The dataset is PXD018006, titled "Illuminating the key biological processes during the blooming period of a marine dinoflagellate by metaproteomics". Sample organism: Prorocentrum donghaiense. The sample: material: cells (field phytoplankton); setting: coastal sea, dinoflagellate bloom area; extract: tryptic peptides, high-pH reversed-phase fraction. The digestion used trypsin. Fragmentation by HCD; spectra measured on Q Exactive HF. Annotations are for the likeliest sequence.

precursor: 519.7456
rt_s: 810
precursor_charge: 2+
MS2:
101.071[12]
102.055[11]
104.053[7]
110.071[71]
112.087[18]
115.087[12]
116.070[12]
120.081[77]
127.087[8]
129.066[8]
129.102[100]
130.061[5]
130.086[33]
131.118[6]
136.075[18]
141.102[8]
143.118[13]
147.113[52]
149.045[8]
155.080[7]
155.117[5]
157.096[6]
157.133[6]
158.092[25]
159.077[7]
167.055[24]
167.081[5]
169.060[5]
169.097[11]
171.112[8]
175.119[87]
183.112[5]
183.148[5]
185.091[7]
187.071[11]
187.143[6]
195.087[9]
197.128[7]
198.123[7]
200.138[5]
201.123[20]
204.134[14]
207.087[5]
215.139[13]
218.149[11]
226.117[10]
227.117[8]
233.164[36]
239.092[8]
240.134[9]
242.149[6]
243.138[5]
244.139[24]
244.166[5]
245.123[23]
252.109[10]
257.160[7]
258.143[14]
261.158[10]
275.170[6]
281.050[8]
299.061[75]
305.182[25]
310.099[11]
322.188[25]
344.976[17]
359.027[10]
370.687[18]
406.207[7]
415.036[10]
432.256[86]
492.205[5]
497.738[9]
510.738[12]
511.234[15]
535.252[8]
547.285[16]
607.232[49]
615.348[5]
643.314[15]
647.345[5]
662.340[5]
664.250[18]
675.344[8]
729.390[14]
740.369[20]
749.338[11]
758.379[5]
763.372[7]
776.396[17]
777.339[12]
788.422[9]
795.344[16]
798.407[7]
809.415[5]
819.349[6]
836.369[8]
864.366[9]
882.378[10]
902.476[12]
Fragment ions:
y1: 175.119
y4: 432.256
y5: 547.285
b4: 492.205
b5: 607.232
b6: 664.250
b7: 777.339
b8: 864.366
y1-NH3: 158.092
y2-H2O: 244.139
y2-NH3: 245.123
a1: 101.071
a7: 749.338
a8: 836.369
p-H2O 2+: 510.738
p-NH3 2+: 511.234
internal GLS-H2O: 240.134
internal GLS: 258.143
E immonium: 102.055
R-NH3 immonium: 112.087
Y immonium: 136.075
Best match: QYAEDGLSR [weak]